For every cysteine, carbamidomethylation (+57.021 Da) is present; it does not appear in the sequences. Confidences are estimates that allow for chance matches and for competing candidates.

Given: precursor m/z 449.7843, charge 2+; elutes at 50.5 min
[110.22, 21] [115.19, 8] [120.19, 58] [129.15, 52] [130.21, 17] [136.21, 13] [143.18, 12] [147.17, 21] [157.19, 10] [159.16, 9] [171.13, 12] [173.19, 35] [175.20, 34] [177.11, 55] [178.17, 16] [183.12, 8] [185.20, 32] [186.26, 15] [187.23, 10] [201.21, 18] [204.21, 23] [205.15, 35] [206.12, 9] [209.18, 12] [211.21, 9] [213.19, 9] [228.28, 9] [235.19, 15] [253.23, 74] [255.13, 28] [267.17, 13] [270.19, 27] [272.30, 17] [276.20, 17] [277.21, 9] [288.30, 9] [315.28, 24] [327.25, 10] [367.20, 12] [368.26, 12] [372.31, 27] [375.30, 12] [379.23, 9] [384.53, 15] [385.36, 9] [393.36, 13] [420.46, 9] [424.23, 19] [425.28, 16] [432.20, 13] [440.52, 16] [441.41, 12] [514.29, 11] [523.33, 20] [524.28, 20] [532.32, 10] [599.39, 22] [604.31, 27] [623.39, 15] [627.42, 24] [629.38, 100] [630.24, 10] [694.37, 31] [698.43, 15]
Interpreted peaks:
- 175.20: y1
- 272.30: y2
- 532.32: y4
- 629.38: y5
- 270.19: b2
- 367.20: b3
- 514.29: b4
- 627.42: b5
- 253.23: b2-NH3
- 120.19: F immonium
- 630.24: y5 13C
Sequences that fit:
1) IRPFLPR - 0.99
Modifications: none; Elemental formula: C43H71N13O8; Cleavages seen: 5 of 6; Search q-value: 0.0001; Source protein: Uncharacterized protein (SPN3US_0005, G5DE98); Position in protein: 26-32; Measured neutral mass: 897.554 Da; Residues the ladder does not order: I1-R2

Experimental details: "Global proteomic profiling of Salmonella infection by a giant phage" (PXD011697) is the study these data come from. Source species: Salmonella phage SPN3US. Sample details: material: cells; medium: M9CA medium with glucose. Proteins were cut into peptides with trypsin. Tandem mass spectra were obtained on Orbitrap Fusion Lumos. The fragment scans are low resolution (about ±0.5 m/z).